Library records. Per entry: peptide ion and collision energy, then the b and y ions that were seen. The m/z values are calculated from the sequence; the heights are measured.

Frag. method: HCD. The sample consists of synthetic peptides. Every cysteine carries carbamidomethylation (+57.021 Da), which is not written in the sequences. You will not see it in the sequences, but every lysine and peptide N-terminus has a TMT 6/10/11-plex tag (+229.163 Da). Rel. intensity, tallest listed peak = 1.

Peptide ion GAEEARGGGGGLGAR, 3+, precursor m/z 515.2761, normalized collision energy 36
(175.119,0.34) [y1] | (246.156,0.01) [y2] | (287.192,0.02) [b1] | (303.178,0.07) [y3]
(358.229,0.08) [b2] | (416.262,0.01) [y4] | (422.230,0.12) [b6^2] | (429.239,0.02) [y10^2]
(450.740,0.02) [b7^2] | (464.757,1.00) [y11^2] | (473.283,0.04) [y5] | (479.251,0.02) [b8^2]
(487.271,0.28) [b3] | (529.279,0.14) [y12^2] | (530.305,0.07) [y6] | (536.273,0.02) [b10^2]
(564.783,0.23) [b11^2] | (587.326,0.09) [y7] | (593.800,0.03) [y13^2] | (616.314,0.56) [b4]
(621.325,0.11) [b12^2] | (629.318,0.05) [y14^2] | (644.347,0.10) [y8] | (649.836,0.42) [b13^2]
(685.355,0.29) [b14^2] | (687.351,0.12) [b5] | (701.369,0.45) [y9]

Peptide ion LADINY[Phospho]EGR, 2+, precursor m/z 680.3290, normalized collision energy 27
(175.119,0.27) [y1] | (232.140,0.76) [y2] | (343.254,0.42) [b1] | (361.183,0.07) [y3]
(414.291,0.23) [b2] | (529.318,1.00) [b3] | (604.213,0.06) [y4] | (642.402,0.17) [b4]
(718.256,0.13) [y5] | (756.445,0.09) [b5] | (831.340,0.77) [y6] | (946.367,0.18) [y7]
(999.475,0.09) [b6] | (1017.404,0.30) [y8] | (1128.518,0.36) [b7] | (1185.539,0.15) [b8]

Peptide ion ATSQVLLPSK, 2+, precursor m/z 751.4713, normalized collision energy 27
(301.207,0.19) [b1] | (376.276,0.13) [y1] | (402.255,0.12) [b2] | (463.308,0.03) [y2]
(489.287,0.07) [b3] | (560.361,1.00) [y3] | (617.346,0.16) [b4] | (673.445,0.20) [y4]
(716.414,0.24) [b5] | (786.529,0.15) [y5] | (829.498,0.19) [b6] | (885.597,0.03) [y6]
(942.582,0.21) [b7] | (1100.688,0.01) [y8] | (1201.735,0.01) [y9]